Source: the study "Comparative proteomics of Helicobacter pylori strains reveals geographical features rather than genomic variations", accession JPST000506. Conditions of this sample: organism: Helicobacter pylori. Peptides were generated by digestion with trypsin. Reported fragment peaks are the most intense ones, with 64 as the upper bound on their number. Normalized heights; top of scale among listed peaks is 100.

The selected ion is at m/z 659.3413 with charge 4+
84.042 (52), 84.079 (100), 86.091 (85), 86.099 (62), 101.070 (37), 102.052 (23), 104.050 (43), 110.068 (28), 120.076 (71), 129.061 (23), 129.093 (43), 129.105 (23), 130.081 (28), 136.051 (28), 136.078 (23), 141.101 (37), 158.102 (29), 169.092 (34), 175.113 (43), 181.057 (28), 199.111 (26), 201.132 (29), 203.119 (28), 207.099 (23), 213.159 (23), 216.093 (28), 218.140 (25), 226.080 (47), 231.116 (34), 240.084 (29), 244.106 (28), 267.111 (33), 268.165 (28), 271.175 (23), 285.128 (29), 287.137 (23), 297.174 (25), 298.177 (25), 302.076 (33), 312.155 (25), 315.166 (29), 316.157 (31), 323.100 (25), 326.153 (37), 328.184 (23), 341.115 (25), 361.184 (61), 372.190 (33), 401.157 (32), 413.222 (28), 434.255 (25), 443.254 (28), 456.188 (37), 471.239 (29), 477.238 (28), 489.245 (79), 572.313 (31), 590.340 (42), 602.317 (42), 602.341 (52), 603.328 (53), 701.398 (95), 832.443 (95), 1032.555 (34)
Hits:
1. KSQVFSTAEDNQPAVSIMVLQGER (fairly high)
Mods: none
Precursor mass error: +9.2 ppm
Matched intensity: 39%
Bond coverage: 9 of 23
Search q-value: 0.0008
Source protein: Chaperone protein DnaK (dnaK, P55994)
Position in protein: 416-439
Species: Helicobacter pylori
Observed mass: 2633.336 Da
Ion assignments: K-NH3 immonium at 84.08, L/I immonium at 86.10, Q immonium at 101.07, M immonium at 104.05, y1 at 175.11, b2-NH3 at 199.11, int. PAV at 268.17, y2-NH3 at 287.14, int. SQV at 315.17, y3 at 361.18, b4 at 443.25, y4-H2O at 471.24, y4 at 489.25, b5-H2O at 572.31, b5 at 590.34, y5 at 602.32, y6 at 701.40, y7 at 832.44, y9 at 1032.56